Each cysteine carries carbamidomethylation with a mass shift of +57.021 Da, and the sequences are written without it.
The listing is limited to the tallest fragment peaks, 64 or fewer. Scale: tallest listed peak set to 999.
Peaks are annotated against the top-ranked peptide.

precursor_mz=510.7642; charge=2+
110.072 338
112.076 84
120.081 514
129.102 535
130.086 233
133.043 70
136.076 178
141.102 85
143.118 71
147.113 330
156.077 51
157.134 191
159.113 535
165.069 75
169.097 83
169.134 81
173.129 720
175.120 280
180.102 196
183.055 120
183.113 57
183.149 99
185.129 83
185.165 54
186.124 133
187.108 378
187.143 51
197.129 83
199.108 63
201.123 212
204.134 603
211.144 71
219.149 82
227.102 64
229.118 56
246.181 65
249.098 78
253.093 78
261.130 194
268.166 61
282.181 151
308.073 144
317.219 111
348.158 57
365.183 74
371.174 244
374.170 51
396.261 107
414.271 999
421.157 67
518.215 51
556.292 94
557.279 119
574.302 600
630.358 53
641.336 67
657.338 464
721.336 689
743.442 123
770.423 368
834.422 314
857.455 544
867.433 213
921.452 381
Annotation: 147.113 is y1 +K; 204.134 is y2 +G; 317.219 is y3 +L; 414.271 is y4 +P; 574.302 is y5 +C; 721.336 is y6 +M[Oxidation]; 834.422 is y7 +L; 921.452 is y8 +S; 187.108 is b2 +VS; 129.102 is y1-H2O; 130.086 is y1-NH3; 186.124 is y2-H2O; 396.261 is y4-H2O; 557.279 is y5-NH3; 657.338 is y6-CH4SO; 770.423 is y7-CH4SO; 857.455 is y8-CH4SO; 169.097 is b2-H2O; 282.181 is b3-H2O; 159.113 is a2; 173.129 is int(SL-CO); 183.113 is int(SL-H2O); 183.149 is int(PL-CO); 201.123 is int(SL); 211.144 is int(PL); 268.166 is int(PLG); 308.073 is int(M[Oxidation]C); 348.158 is int(SLM[Oxidation]); 371.174 is int(CPL); 421.157 is int(LM[Oxidation]C); 133.043 is Imm-C(cam)
Possible peptides:
* VSLM[Oxidation]CPLGK, firm
Monoisotopic mass: 1019.5144 Da
Precursor mass error: -0.5 ppm
Matched intensity: 71%
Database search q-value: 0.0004
Precursor neutral mass: 1019.514 Da

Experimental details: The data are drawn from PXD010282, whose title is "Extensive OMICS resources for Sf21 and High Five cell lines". Species listed for the study: Spodoptera frugiperda and Trichoplusia ni. Sample details: strain: Sf21; material: cells; extract: tryptic peptides, high pH reversed-phase prefractionated; method: MaxQuant Andromeda peak list, HCD FTMS. Proteins were subjected to digestion with trypsin. Fragments with a clear isotope pattern were recalculated as singly charged ions.